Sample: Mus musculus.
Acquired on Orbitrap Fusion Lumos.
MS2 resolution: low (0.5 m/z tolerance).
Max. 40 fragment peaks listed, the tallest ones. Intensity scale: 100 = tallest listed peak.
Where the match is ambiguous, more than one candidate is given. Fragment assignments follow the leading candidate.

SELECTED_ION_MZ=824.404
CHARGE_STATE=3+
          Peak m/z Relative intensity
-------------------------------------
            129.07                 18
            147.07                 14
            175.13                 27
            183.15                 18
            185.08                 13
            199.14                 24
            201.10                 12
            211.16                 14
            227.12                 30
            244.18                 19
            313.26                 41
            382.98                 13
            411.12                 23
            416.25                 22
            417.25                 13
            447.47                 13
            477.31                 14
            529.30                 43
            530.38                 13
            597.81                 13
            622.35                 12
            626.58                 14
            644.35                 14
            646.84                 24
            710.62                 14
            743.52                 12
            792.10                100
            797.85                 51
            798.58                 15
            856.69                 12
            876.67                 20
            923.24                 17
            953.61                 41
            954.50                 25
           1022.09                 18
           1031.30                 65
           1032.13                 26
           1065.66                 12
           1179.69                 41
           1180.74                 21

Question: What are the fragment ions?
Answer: 175.13 is y1, 201.10 is y3++, 529.30 is y4, 644.35 is y5, 743.52 is y6, 953.61 is y8, 477.31 is y8++, 1179.69 is y10, 798.58 is y14++, 876.67 is y15++, 1031.30 is y18++, 244.18 is b2, 411.12 is b3, 1022.09 is y18-H2O++, 227.12 is b2-NH3, 313.26 is b3-H3PO4, 622.35 is b6-H3PO4, 447.47 is b8-H3PO4++, 597.81 is b11-H3PO4++, 923.24 is b17-H3PO4++, 792.10 is parent-H3PO4+++, 530.38 is y4 iso1, 954.50 is y8 iso1, 1180.74 is y10 iso1

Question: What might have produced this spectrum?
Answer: SRS[+79.9663]PPDRDATEPEPLVDQLIR
Match probability: 0.98

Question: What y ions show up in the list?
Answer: y1, y3, y4, y5, y6, y8, y10, y14, y15 and y18.

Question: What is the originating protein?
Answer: F-box/WD repeat-containing protein 8 (Fbxw8, Q8BIA4), residues 84 to 104.